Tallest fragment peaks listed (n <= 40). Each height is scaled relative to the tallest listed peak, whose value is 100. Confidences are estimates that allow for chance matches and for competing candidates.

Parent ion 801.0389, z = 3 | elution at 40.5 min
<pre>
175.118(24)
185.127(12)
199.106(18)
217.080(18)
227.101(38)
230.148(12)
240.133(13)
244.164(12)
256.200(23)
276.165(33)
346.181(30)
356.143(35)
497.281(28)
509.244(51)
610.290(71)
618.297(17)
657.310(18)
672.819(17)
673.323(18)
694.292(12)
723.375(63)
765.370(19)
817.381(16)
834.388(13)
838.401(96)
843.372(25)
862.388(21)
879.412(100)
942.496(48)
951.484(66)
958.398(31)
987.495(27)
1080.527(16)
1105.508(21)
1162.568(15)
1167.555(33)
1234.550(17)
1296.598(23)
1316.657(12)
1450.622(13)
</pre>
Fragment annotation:
175.12  y1
346.18  y3
509.24  y4
610.29  y5
723.38  y6
838.40  y7
951.48  y8
1080.53  y9
1167.56  y10
1296.60  y11
618.30  b5
765.37  b6
879.41  b7
1105.51  b9
1234.55  b10
1450.62  b12
862.39  b7-NH3
199.11  internal PE-CO
217.08  internal ES
227.10  internal PE
356.14  internal PEE
694.29  internal PGMFFN
Assignment: [+57.0215]-KPGMFFNPEESELDLTYGNR (40%); alternatively K[+57.0215]PGMFFNPEESELDLTYGNR (15%); alternatively KPGM[+57.0215]FFNPEESELDLTYGNR (10%)
Too few site-determining ions to place the modification firmly.
Neutral mass: 2400.095 Da

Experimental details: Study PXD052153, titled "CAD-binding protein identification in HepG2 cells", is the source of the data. Source species: Homo sapiens. The sample: strain: HepG2; material: cell lysate; genotype: stable expression of FLAG-tagged CAD; treatment: pull-down with bait FLAG-CAD; extract: anti-FLAG M2 affinity purification, on-bead tryptic digest. Protease for the digest: trypsin. Acquisition: HCD on Q Exactive.